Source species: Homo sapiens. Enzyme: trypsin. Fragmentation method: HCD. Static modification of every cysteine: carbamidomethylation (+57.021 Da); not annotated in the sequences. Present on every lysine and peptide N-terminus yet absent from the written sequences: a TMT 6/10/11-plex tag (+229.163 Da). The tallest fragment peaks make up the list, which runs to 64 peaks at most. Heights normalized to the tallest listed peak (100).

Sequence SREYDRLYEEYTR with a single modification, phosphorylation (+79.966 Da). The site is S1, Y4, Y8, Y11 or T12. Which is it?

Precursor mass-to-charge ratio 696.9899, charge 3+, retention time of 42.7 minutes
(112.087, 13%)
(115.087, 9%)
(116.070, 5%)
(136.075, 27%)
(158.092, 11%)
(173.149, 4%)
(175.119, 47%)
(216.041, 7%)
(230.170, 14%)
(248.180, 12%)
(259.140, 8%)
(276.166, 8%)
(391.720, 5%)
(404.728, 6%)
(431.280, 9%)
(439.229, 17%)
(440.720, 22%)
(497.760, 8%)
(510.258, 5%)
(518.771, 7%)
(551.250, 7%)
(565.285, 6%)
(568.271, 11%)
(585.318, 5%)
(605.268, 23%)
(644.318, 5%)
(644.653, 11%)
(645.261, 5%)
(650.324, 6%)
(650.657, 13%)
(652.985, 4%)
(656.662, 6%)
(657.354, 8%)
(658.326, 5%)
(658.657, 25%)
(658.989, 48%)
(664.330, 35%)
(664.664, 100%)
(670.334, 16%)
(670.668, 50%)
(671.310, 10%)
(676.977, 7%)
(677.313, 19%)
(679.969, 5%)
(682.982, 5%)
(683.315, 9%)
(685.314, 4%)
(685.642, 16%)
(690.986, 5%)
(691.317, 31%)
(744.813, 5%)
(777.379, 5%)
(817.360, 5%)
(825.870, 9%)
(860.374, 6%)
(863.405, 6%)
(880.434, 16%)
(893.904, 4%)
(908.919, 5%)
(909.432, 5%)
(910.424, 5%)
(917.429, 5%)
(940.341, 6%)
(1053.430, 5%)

Y8 fits y3 at 439.229, y4 at 568.271 and b10 2+ at 825.870; the alternative, Y11, fails to. Ion evidence (b5 2+ at 440.720, y8 2+ at 605.268 and b5 at 880.434) fits Y8, not Y4. Agreement with y3 at 439.229, y4 at 568.271 and b10 2+ at 825.870 is found for Y8 but not for T12. Position of the modification: Y8. Written out: SREYDRLY(+79.97)EEYTR.

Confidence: 99%
Peak identities: 112.087: Imm-R-NH3; 136.075: Imm-Y; 158.092: y1-NH3; 175.119: y1; 216.041: Imm-Y(ph); 230.170: tag ion; 259.140: y2-NH3; 276.166: y2; 439.229: y3; 440.720: b5 2+; 510.258: b6-NH3 2+; 518.771: b6 2+; 551.250: y4-NH3; 568.271: y4; 585.318: b3-NH3; 605.268: y8 2+; 664.330: precursor-H3PO4 3+; 690.986: precursor-H2O 3+; 691.317: precursor-NH3 3+; 817.360: b10-NH3 2+; 825.870: b10 2+; 863.405: b5-NH3; 880.434: b5; 940.341: y6; 1053.430: y7